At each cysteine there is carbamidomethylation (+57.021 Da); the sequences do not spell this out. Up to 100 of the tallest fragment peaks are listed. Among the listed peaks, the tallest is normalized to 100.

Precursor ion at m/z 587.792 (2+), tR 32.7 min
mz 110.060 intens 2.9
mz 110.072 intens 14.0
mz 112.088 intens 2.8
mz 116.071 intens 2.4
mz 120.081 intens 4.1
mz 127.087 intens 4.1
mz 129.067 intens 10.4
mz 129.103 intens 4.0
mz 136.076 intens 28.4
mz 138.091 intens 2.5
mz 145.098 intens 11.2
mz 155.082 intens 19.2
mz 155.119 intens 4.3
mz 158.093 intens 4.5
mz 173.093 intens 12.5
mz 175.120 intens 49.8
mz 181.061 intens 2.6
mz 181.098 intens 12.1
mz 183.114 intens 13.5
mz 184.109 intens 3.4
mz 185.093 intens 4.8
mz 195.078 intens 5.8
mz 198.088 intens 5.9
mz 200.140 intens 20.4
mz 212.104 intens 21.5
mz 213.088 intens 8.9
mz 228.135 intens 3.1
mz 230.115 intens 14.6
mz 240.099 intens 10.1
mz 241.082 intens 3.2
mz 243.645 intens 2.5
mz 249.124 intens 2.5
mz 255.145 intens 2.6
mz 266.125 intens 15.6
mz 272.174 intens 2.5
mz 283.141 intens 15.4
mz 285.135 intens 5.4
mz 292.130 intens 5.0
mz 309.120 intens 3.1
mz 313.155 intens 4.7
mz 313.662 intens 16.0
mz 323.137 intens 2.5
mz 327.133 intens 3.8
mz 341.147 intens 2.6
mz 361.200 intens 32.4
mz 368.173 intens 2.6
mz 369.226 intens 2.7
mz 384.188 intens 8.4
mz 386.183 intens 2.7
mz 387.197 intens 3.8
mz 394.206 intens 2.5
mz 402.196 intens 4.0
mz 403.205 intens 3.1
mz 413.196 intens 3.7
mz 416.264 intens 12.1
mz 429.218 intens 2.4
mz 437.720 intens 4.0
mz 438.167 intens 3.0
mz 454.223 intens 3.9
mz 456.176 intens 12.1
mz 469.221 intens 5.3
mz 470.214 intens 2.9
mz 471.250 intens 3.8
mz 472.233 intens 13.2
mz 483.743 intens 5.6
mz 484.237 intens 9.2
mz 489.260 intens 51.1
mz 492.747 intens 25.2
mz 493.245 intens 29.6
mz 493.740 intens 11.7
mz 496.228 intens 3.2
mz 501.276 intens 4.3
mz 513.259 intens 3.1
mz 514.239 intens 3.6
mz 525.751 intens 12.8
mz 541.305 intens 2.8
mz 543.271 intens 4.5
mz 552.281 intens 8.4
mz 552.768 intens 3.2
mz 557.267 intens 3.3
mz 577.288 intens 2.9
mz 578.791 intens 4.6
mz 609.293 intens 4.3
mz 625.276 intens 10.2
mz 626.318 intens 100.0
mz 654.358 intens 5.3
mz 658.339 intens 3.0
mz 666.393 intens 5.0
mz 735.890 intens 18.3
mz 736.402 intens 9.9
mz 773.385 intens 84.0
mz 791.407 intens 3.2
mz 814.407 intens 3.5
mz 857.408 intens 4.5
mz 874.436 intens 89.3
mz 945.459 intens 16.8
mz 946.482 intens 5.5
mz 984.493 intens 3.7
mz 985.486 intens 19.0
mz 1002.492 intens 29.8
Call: ATQTFHQWR [confident]
Formula: C53H75N17O14; Matched intensity: 65%; Bonds covered: 8 of 8; Organism: Homo sapiens; Measured neutral mass: 1173.569 Da; Residues the ladder does not order: none
Annotation: [(175.120, "y1+ +R"), (361.200, "y2+ +W"), (489.260, "y3+ +Q"), (626.318, "y4+ +H"), (313.662, "y4++"), (773.385, "y5+ +F"), (387.197, "y5++"), (874.436, "y6+ +T"), (437.720, "y6++"), (1002.492, "y7+ +Q"), (552.281, "y8++ +T"), (173.093, "b2+ +AT"), (402.196, "b4+ +QT"), (158.093, "y1-NH3+"), (471.250, "y3-H2O+"), (472.233, "y3-NH3+"), (609.293, "y4-NH3+"), (857.408, "y6-NH3+"), (984.493, "y7-H2O+"), (492.747, "y7-H2O++"), (543.271, "y8-H2O++"), (155.082, "b2-H2O+"), (283.141, "b3-H2O+"), (384.188, "b4-H2O+"), (145.098, "a2+"), (578.791, "precursor-H2O++"), (212.104, "int. TQ-H2O"), (230.115, "int. TQ"), (249.124, "int. TF"), (266.125, "int. HQ"), (285.135, "int. FH"), (368.173, "int. TFH-H2O"), (386.183, "int. TFH"), (413.196, "int. FHQ"), (110.072, "immonium H"), (112.088, "immonium R-NH3"), (120.081, "immonium F"), (493.245, "y7-H2O++ iso1")]

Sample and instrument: Source species: Homo sapiens. The fragments were produced by HCD.